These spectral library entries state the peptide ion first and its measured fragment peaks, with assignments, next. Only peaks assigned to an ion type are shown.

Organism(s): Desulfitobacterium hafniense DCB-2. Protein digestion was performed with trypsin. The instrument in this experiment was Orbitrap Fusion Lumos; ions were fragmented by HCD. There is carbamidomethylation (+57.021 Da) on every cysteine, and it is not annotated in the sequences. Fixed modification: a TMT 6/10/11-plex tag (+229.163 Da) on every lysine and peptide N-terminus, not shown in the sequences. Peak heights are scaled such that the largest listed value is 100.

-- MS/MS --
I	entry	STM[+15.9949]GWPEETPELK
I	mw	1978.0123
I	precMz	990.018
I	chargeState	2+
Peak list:
1426.678:3 b11-CH4SO+
1200.578:8 b9-CH4SO+
1172.647:60 y8+ 13C
1171.645:45 y8+
1154.637:7 y8-H2O+ 13C
1153.634:5 y8-H2O+
1100.532:15 b8-CH4SO+ 13C
1099.529:13 b8-CH4SO+
1075.595:5 y7+ 13C
1074.590:4 y7+
970.487:10 b7-CH4SO+
958.016:4 precursor-CH4SO++
945.548:11 y6+
928.541:4 y6-H2O+ 13C
927.539:3 y6-H2O+
816.506:24 y5+
808.389:11 b5+
780.394:19 a5+
744.390:44 b5-CH4SO+
715.458:100 y4+
697.448:3 y4-H2O+
683.290:4 int(PEETPE)
622.309:13 b4+
618.404:5 y3+
594.314:3 a4+
565.288:6 b3+
558.311:54 b4-CH4SO+
501.289:16 b3-CH4SO+
489.362:39 y2+
457.194:13 int(PEET)
418.252:25 b2+
400.241:4 b2-H2O+
390.256:21 a2+
376.277:53 y1+
356.146:17 int(PEE)
340.188:4 int(PEL)
328.151:5 int(ETP)
317.203:26 b1+
289.208:14 a1+
230.171:93 whole tag
159.092:7 immonium W
Certainty: high, 99%

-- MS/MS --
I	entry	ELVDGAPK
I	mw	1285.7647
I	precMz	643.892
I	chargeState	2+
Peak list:
928.569:14 y7+
815.484:14 y6+
814.454:37 b6+
786.459:24 a6+
743.417:34 b5+
716.417:28 y5+
699.385:1 y5-NH3+
698.408:2 y5-H2O+
686.395:62 b4+
634.887:4 precursor-H2O++
601.389:55 y4+
571.368:22 b3+
544.368:7 y3+
543.372:7 a3+
473.331:100 y2+
472.299:48 b2+
444.304:16 a2+
376.278:10 y1+
359.214:66 b1+
331.219:25 a1+
272.125:1 int(VDG)
230.171:67 whole tag
169.098:1 int(AP)
Certainty: high, 99%